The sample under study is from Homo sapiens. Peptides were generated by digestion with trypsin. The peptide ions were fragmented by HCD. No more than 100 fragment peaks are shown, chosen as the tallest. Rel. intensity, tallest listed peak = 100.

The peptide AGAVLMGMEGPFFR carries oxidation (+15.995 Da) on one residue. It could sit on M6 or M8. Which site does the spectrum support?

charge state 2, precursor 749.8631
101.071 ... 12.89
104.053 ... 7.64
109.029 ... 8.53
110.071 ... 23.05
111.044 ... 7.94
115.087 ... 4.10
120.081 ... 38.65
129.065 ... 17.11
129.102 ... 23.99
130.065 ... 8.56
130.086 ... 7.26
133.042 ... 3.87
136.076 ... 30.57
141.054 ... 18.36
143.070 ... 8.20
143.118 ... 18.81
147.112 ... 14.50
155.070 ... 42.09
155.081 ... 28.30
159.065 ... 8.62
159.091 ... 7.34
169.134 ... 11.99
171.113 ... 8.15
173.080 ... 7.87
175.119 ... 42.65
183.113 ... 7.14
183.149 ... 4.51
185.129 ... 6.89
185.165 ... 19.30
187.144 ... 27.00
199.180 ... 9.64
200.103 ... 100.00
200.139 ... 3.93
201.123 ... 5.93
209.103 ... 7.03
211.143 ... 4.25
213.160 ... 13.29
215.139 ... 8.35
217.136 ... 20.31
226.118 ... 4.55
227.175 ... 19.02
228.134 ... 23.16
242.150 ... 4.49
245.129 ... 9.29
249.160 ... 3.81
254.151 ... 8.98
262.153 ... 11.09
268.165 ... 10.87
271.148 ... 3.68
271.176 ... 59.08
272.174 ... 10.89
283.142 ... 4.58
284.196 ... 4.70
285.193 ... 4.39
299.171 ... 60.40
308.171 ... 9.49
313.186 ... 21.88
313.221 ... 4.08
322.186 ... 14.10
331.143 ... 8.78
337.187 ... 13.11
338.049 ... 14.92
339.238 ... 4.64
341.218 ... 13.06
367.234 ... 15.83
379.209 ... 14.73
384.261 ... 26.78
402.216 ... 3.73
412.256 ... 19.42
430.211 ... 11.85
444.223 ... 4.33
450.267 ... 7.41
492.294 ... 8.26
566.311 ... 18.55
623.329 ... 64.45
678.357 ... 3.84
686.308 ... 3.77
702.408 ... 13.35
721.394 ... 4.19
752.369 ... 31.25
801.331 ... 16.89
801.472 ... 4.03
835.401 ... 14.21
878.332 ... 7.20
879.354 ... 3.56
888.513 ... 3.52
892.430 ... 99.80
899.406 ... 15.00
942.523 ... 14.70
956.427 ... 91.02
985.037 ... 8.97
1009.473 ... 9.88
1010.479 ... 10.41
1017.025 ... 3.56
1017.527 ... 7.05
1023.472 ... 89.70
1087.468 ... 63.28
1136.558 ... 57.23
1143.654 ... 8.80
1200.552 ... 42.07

The site that agrees with y7 at 899.406 and y8 at 956.427 is M8 and not M6. AGAVLMGM[Oxidation]EGPFFR, with M8 as the site.

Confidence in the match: 99%
Annotation:
101.071 → a2
104.053 → imm M
120.081 → imm F
129.065 → b2
175.119 → y1
200.103 → b3
228.134 → int(GAV)
271.176 → a4
284.196 → int(AVL)
299.171 → b4
322.186 → y2
341.218 → int(GAVL)
384.261 → a5
412.256 → b5
566.311 → y4
623.329 → y5
752.369 → y6
892.430 → y8-64
899.406 → y7
956.427 → y8
1023.472 → y9-64
1087.468 → y9
1136.558 → y10-64
1200.552 → y10